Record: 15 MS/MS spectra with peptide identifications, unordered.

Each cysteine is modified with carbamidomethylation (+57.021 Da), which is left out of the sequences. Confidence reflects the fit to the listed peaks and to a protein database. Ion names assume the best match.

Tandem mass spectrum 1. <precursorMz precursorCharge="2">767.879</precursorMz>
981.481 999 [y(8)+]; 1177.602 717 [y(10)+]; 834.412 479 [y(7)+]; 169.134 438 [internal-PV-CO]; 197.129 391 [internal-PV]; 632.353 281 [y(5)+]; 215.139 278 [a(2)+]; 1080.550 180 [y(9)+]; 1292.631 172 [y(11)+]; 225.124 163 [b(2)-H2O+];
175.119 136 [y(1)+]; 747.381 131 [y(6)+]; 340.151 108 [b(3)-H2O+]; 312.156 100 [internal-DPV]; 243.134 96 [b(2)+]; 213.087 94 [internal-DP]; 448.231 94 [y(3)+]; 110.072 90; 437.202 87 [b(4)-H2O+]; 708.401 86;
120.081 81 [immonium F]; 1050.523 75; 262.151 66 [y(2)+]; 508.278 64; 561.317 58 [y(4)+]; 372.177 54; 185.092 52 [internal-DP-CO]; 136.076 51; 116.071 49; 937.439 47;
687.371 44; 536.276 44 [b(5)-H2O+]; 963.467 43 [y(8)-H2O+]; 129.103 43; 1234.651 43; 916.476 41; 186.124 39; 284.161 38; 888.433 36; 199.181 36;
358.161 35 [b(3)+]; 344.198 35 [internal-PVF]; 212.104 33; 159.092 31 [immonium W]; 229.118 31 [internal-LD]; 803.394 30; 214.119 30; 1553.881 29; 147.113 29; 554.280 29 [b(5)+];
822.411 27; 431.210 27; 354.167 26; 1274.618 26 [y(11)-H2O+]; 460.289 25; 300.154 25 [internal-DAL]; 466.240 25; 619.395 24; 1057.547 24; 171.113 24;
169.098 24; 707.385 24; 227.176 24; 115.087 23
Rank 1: ELDPVFSDALWSR
Estimated probability: 0.99
PTMs: none
Backbone bonds with an ion: 11 of 12
Organism: Streptomyces rimosus

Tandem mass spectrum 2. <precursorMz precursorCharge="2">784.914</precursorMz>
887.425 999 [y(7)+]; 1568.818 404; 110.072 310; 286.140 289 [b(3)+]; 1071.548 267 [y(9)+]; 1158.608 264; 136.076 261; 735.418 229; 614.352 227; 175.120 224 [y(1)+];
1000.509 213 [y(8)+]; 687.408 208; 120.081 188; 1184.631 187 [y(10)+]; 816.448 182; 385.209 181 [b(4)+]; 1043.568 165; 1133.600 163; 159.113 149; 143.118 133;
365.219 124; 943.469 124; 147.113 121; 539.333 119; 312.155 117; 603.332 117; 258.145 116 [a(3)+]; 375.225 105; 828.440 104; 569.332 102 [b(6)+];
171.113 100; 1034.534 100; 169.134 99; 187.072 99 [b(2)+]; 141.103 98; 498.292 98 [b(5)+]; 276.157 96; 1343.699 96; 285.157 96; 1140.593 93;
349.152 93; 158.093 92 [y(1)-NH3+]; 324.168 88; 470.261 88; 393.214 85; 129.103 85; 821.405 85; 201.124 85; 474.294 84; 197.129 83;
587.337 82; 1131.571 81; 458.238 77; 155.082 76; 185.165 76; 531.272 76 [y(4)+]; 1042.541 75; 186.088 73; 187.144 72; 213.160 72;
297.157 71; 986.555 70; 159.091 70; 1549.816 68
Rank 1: DAVVLALPMQPVCR
Estimated probability: 0.99
PTMs: only the fixed ones
Backbone bonds with an ion: 8 of 13
Organism: Streptomyces rimosus

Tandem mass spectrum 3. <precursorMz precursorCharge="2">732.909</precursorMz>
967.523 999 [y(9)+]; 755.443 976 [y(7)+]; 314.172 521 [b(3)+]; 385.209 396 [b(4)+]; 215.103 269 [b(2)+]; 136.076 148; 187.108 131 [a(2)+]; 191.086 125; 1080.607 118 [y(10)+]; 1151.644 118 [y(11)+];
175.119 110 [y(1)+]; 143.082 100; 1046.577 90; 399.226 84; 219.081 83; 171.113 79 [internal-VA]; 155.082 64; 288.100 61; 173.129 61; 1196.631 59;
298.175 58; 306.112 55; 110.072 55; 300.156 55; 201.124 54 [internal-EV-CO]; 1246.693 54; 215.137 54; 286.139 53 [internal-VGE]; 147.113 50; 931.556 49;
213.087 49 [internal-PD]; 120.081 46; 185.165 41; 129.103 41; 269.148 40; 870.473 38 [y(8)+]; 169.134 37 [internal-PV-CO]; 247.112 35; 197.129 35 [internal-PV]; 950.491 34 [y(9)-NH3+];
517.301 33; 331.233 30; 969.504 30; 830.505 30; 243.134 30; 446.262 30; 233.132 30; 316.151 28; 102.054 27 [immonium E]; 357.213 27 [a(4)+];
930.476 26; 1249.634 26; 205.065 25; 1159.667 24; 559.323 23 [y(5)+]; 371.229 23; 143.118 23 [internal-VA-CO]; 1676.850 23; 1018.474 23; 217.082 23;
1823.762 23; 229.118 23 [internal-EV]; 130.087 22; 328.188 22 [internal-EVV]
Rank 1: DVVALPDPVGEVVR
Estimated probability: 0.99
PTMs: none
Backbone bonds with an ion: 8 of 13
Organism: Streptomyces rimosus

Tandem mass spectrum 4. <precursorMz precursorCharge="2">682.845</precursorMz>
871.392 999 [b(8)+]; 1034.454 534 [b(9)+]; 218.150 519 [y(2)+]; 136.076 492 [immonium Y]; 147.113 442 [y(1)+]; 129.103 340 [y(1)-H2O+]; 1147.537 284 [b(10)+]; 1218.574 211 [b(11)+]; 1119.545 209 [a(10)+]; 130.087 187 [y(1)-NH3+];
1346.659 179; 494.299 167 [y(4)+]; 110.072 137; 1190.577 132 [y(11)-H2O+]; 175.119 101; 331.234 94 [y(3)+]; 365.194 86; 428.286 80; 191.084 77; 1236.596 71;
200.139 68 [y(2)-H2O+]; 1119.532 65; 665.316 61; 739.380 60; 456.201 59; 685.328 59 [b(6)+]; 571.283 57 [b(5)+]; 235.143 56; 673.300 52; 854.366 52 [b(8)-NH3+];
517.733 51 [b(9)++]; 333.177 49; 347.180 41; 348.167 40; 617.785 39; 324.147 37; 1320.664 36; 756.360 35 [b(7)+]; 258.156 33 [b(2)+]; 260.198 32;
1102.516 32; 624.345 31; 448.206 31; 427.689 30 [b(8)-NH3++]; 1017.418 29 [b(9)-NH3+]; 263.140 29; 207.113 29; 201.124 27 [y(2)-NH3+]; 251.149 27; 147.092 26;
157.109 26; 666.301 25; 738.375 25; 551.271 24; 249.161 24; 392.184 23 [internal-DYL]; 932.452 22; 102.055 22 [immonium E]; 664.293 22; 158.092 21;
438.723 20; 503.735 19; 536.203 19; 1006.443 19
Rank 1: RTPSENADYLAK
Estimated probability: 0.99
PTMs: none
Backbone bonds with an ion: 8 of 11
Organism: Streptomyces rimosus

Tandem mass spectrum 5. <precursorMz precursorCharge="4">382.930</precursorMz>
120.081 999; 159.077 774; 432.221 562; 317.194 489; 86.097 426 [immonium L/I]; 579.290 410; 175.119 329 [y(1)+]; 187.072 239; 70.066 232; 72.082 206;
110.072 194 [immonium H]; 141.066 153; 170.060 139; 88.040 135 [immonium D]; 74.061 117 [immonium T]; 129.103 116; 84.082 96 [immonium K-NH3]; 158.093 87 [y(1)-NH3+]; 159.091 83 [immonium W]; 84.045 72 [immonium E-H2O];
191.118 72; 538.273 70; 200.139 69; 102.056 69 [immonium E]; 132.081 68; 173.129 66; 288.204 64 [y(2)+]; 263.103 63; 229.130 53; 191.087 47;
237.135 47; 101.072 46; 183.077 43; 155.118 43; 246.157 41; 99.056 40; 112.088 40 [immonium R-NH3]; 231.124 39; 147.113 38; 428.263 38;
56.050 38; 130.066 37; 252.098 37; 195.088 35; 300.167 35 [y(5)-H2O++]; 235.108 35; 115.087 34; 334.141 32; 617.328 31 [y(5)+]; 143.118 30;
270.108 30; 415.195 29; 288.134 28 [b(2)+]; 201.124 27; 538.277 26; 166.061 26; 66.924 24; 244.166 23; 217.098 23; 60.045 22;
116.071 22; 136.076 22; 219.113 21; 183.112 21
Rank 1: WTDDEKHAEELR
Estimated probability: 0.90
PTMs: none
Backbone bonds with an ion: 4 of 11
Organism: Streptomyces rimosus

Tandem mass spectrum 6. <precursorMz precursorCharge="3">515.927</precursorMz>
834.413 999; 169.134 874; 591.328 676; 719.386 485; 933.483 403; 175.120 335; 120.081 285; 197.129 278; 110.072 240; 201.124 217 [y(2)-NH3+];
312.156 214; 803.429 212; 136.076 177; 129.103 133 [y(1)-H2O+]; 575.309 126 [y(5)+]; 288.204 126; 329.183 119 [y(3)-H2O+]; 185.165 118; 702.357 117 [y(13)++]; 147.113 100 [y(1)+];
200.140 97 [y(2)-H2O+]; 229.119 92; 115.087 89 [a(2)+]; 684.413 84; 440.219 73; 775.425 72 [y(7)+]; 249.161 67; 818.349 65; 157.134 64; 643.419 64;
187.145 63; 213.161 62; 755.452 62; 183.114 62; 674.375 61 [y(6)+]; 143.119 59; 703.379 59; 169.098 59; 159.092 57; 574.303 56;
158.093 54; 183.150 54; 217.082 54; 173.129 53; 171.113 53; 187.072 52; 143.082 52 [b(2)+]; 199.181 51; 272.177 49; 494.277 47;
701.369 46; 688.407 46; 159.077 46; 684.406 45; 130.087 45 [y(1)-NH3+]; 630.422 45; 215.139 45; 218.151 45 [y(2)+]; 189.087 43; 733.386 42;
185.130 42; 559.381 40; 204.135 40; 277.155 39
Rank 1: AAEDGDVLTVDLEAK
Estimated probability: 0.90
PTMs: none
Backbone bonds with an ion: 6 of 14
Organism: Streptomyces rimosus

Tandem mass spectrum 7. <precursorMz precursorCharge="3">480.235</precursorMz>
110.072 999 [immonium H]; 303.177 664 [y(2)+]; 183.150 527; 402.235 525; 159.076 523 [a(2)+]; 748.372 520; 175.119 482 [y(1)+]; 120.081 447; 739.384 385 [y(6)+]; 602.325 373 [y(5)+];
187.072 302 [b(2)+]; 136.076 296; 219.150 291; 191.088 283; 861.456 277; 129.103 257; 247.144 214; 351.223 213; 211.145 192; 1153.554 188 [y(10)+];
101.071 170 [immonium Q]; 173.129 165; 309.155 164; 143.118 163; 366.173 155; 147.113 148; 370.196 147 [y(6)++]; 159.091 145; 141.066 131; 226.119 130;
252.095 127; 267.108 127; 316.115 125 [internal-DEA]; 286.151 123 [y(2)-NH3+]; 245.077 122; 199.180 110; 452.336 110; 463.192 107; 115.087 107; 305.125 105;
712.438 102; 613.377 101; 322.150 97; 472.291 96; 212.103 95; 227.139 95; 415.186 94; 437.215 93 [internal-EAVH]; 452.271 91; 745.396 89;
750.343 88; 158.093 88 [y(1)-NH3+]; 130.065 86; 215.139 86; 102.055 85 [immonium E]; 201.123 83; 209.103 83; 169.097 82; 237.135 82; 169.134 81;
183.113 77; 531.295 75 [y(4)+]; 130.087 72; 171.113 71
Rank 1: DAVDEAVHALDQR
Estimated probability: 0.99
PTMs: none
Backbone bonds with an ion: 7 of 12
Organism: Streptomyces rimosus

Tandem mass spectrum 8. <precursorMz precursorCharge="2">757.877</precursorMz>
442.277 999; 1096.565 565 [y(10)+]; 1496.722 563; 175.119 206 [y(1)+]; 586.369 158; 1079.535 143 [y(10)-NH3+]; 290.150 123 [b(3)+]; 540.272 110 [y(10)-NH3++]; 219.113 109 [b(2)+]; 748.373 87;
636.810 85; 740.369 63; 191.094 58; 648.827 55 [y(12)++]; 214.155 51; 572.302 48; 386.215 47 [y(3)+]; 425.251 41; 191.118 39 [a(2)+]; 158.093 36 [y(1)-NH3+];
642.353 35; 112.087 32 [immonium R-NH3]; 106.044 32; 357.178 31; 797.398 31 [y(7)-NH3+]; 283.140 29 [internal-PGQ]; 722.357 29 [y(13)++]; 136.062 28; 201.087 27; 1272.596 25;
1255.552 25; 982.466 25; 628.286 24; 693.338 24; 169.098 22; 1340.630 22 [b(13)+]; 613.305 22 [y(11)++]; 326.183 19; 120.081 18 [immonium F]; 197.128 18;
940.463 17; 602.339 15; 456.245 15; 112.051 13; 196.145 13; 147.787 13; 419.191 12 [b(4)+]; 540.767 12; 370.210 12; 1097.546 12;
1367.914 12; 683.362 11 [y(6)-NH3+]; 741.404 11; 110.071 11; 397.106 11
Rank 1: AFAEPGQNSARPNR
Estimated probability: 0.90
PTMs: none
Backbone bonds with an ion: 6 of 13
Organism: Streptomyces rimosus

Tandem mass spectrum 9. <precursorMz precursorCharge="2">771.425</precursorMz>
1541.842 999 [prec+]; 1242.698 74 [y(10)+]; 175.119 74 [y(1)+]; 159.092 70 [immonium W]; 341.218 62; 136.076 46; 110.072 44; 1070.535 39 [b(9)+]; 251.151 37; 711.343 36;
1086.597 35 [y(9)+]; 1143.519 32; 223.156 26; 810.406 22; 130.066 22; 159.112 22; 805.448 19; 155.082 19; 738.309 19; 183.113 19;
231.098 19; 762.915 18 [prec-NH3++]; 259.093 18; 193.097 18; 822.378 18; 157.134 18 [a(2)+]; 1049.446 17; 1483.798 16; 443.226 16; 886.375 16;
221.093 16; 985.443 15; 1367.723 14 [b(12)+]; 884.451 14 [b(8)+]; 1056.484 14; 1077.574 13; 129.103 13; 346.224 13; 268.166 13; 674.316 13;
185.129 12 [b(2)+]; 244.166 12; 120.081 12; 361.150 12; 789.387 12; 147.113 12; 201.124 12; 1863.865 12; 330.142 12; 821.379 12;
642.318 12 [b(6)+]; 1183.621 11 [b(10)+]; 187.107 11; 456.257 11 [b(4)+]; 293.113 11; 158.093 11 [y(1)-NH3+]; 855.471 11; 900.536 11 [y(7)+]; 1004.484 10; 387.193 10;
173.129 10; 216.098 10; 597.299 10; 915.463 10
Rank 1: LADRGEELWLLAR
Estimated probability: 0.99
PTMs: none
Backbone bonds with an ion: 8 of 12
Organism: Streptomyces rimosus

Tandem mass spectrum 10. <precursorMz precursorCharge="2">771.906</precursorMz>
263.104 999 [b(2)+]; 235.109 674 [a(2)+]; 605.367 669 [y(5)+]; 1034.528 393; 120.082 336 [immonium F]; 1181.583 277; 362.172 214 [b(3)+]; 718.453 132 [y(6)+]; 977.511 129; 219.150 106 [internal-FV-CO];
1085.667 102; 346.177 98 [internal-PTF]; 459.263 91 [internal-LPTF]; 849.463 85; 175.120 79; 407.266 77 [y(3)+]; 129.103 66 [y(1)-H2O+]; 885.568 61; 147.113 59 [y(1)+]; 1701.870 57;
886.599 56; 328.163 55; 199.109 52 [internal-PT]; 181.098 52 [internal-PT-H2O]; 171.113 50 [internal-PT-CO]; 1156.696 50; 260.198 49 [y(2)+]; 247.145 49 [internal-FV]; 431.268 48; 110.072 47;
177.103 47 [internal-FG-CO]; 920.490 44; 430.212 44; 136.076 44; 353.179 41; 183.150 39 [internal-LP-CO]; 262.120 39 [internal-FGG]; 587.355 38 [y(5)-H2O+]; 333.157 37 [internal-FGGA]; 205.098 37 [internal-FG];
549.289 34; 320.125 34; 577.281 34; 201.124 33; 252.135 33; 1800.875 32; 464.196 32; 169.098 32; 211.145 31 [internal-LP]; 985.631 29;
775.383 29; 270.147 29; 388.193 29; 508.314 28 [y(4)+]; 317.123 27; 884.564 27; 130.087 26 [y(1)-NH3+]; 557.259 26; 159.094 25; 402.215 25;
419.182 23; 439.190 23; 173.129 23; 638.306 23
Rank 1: DFVFGGAMLPTFLK
Estimated probability: 0.99
PTMs: none
Backbone bonds with an ion: 8 of 13
Organism: Streptomyces rimosus

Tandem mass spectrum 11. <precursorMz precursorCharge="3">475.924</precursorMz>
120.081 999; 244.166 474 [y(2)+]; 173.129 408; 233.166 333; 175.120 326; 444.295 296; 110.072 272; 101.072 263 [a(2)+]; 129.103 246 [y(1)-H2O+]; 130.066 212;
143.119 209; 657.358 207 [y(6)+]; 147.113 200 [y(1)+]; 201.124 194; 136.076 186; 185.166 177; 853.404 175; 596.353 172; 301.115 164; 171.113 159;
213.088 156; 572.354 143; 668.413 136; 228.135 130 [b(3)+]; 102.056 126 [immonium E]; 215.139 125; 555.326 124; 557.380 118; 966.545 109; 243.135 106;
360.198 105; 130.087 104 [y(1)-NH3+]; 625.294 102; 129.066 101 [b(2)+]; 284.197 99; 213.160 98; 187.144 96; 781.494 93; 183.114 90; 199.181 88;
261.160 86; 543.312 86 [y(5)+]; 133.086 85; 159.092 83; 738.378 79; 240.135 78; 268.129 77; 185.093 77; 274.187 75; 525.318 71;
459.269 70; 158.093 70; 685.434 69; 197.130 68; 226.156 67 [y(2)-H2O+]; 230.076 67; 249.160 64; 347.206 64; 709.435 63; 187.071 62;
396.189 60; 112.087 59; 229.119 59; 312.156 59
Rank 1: GAVLEEAVNDALPK
Estimated probability: 0.90
PTMs: none
Backbone bonds with an ion: 6 of 13
Organism: Streptomyces rimosus

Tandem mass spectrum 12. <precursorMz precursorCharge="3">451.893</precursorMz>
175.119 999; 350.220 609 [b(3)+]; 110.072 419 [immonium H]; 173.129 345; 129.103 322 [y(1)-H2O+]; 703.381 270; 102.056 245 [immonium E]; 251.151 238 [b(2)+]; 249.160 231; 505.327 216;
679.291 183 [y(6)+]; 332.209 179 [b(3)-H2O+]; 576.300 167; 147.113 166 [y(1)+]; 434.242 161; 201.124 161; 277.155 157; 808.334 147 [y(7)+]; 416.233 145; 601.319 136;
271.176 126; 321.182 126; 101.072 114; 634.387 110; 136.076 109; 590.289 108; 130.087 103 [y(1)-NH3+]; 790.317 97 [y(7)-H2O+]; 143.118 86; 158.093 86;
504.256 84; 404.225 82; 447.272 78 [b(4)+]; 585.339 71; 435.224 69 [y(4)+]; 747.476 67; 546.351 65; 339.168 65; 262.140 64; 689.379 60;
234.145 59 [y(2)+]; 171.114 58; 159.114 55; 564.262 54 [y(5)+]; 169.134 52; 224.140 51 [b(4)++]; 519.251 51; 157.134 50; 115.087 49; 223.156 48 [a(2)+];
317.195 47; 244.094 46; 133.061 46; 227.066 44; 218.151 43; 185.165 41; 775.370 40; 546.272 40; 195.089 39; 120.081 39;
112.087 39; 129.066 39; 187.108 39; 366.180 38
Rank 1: HLVPVEDENSSK
Estimated probability: 0.99
PTMs: none
Backbone bonds with an ion: 9 of 11
Organism: Streptomyces rimosus

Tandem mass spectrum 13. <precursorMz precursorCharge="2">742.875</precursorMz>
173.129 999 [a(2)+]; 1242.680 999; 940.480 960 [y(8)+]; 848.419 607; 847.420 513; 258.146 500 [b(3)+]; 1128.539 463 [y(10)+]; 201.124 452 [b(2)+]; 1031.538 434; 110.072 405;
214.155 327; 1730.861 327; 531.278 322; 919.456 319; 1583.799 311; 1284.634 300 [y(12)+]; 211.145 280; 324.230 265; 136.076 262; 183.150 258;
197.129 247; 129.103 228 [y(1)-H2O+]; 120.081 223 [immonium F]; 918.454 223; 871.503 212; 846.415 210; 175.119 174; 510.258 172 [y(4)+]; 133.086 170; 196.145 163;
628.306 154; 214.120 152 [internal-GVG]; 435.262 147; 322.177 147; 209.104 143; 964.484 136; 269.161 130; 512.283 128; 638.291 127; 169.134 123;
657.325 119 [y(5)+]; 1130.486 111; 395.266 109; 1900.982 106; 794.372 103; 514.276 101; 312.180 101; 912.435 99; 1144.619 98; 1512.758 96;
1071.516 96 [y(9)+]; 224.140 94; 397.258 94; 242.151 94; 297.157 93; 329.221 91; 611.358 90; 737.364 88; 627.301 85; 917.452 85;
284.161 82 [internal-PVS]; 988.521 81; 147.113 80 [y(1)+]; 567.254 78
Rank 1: TVGVGMPVSFTFDK
Estimated probability: 0.99
PTMs: none
Backbone bonds with an ion: 8 of 13
Organism: Streptomyces rimosus

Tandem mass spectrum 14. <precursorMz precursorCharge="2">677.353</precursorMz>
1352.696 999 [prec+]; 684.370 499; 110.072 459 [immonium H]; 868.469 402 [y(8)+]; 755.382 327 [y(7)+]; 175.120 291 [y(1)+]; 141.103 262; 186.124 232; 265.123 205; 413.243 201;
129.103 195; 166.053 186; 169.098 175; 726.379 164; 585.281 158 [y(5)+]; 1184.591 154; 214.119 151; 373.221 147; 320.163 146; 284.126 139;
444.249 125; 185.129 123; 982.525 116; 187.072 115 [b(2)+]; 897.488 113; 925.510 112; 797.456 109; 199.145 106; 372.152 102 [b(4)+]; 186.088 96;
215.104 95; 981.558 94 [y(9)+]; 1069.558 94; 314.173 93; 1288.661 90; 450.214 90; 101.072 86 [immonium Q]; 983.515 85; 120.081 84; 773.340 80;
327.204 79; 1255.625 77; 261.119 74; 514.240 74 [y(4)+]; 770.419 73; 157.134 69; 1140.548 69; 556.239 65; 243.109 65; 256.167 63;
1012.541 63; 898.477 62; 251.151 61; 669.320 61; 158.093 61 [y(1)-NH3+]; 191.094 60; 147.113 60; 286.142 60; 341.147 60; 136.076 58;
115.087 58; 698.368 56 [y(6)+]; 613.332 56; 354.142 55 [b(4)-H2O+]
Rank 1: ADGQILGLAHSDR as its M+1 isotope
Estimated probability: 0.90
PTMs: none
Backbone bonds with an ion: 8 of 12

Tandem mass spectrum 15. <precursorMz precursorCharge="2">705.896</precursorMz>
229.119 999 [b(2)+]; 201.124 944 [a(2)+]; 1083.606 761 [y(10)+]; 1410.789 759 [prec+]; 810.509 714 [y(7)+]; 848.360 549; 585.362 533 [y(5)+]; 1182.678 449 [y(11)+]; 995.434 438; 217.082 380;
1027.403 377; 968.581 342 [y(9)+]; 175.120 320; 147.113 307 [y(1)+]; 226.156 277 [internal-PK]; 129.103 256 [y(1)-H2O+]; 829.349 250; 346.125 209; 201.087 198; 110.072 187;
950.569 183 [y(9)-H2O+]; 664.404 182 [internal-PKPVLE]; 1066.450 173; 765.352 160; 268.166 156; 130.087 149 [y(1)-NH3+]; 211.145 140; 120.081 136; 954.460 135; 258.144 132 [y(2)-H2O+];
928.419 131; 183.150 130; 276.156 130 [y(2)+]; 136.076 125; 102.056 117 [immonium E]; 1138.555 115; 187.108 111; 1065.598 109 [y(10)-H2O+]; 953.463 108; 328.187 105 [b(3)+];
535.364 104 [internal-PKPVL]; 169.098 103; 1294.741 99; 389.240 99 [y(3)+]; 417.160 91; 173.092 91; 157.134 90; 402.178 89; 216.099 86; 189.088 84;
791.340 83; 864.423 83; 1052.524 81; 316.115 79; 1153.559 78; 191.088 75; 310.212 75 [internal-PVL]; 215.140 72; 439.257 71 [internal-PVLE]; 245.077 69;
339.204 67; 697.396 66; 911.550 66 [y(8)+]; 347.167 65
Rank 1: DLVDGTPKPVLEK
Estimated probability: 0.99
PTMs: none
Backbone bonds with an ion: 9 of 12
Organism: Streptomyces rimosus

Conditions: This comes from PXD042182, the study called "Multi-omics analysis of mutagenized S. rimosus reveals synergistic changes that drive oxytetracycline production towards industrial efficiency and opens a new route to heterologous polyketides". The sample was sourced from Streptomyces rimosus subsp. rimosus. Peptides were produced with trypsin as the protease. Instrument of acquisition: Q Exactive HF. Fragments with a clear isotope pattern were recalculated as singly charged ions.